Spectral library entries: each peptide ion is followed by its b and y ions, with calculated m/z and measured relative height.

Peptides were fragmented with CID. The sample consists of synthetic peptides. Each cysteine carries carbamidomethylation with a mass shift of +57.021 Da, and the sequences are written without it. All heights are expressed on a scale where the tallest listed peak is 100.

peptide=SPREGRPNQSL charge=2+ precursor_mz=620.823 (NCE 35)
185.092 : 2 [b2] / 219.134 : 8 [y2] / 264.132 : 3 [b5++] /
341.193 : 21 [b3] / 342.183 : 12 [b6++] / 347.193 : 9 [y3] /
386.209 : 1 [y7++] / 390.709 : 5 [b7++] / 447.731 : 40 [b8++] /
450.730 : 1 [y8++] / 461.235 : 3 [y4] / 470.236 : 49 [b4] /
511.760 : 25 [b9++] / 527.257 : 9 [b5] / 528.781 : 75 [y9++] /
555.276 : 84 [b10++] / 558.288 : 59 [y5] / 577.307 : 39 [y10++] /
683.358 : 38 [b6] / 714.389 : 7 [y6] / 771.411 : 100 [y7] /
780.411 : 3 [b7] / 900.453 : 63 [y8] / 1022.513 : 2 [b9] /
1056.554 : 1 [y9] / 1109.545 : 1 [b10]

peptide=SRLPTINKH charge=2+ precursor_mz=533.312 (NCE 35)
156.077 : 21 [y1] / 244.140 : 4 [b2] / 278.166 : 1 [b5++] /
284.172 : 3 [y2] / 355.203 : 2 [y6++] / 357.224 : 2 [b3] /
391.730 : 1 [b7++] / 398.215 : 3 [y3] / 411.745 : 1 [y7++] /
454.277 : 1 [b4] / 455.777 : 6 [b8++] / 511.299 : 78 [y4] /
555.325 : 2 [b5] / 612.346 : 2 [y5] / 668.409 : 8 [b6] /
709.399 : 3 [y6] / 782.452 : 12 [b7] / 822.483 : 2 [y7] /
910.547 : 100 [b8]

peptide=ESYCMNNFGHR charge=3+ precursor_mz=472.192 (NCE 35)
175.119 : 1 [y1] / 185.103 : 2 [y3++] / 217.082 : 1 [b2] /
258.638 : 2 [y4++] / 312.178 : 1 [y2] / 315.659 : 7 [y5++] /
369.199 : 3 [y3] / 372.680 : 53 [y6++] / 380.145 : 4 [b3] /
438.201 : 100 [y7++] / 516.268 : 1 [y4] / 518.216 : 31 [y8++] /
540.176 : 1 [b4] / 599.748 : 12 [y9++] / 630.311 : 3 [y5] /
643.264 : 1 [y10++] / 671.216 : 1 [b5] / 744.354 : 1 [y6] /
785.259 : 1 [b6] / 899.302 : 1 [b7] / 1103.392 : 1 [b9]